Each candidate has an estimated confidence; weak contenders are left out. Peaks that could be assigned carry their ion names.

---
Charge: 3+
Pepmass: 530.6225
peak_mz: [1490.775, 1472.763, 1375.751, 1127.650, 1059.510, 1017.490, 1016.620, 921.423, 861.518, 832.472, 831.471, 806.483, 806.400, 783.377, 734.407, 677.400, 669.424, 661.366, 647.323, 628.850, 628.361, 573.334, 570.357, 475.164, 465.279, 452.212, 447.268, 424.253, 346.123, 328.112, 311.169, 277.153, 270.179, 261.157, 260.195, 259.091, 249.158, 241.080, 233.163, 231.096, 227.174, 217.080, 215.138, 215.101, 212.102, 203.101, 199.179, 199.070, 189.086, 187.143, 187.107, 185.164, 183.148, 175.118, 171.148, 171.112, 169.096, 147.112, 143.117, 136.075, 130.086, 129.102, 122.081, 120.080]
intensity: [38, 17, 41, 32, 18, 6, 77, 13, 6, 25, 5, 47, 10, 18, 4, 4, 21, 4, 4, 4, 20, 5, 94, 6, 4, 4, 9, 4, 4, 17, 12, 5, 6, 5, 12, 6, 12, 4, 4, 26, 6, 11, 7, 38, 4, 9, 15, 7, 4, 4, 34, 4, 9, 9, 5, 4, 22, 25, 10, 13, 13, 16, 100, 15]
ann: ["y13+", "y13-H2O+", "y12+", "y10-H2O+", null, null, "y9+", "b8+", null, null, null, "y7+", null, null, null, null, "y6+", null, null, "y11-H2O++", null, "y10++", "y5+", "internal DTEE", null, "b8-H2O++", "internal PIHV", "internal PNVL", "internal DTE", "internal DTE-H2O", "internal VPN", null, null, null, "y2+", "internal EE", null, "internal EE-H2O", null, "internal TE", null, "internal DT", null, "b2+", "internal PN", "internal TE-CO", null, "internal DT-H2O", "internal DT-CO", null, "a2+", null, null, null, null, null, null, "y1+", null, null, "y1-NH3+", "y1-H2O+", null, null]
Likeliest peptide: VDTEEPIHVPNVLK [0.99]
Precursor error: -0.3 ppm

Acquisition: Taxonomy: Arabidopsis thaliana. Sample conditions: strain: Col-0; extract: anti-YFP co-immunoprecipitate. The proteins underwent trypsin digestion. Instrument = Q Exactive. Fragment m/z values are singly charged equivalents where a charge could be assigned, and as recorded otherwise.